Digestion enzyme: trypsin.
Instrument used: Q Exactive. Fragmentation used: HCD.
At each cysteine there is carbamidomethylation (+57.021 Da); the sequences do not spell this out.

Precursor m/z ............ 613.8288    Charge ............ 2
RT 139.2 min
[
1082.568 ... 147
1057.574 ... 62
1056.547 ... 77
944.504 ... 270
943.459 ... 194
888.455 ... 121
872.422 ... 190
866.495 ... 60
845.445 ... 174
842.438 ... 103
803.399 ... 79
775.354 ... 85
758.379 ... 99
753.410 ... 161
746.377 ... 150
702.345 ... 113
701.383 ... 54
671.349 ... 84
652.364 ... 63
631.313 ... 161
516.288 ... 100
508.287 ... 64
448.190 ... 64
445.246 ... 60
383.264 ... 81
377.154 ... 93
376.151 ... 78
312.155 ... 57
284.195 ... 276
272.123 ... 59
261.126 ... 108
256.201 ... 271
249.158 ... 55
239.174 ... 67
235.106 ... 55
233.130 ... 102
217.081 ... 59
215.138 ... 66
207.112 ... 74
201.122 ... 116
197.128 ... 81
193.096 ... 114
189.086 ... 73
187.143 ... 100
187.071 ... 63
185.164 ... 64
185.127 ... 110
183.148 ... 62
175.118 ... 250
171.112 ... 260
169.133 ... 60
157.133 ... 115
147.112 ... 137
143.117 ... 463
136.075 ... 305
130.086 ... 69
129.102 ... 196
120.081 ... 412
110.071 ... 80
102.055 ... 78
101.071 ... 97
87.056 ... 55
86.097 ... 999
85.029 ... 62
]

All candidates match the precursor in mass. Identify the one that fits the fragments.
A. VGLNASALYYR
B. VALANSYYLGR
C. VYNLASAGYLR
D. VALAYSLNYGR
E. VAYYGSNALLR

B

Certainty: 99%
Peak assignments: 86.097 -> imm. L/I; 143.117 -> a(2); 136.075 -> imm. Y; 284.195 -> b(3); 256.201 -> a(3); 171.112 -> b(2); 175.118 -> y(1); 943.459 -> y(8); 872.422 -> y(7); 157.133 -> int. AL-CO; 702.345 -> b(7)-NH3; 185.127 -> int. AL; 758.379 -> y(6); 671.349 -> y(5); 1056.547 -> y(9); 508.287 -> y(4); 87.056 -> imm. N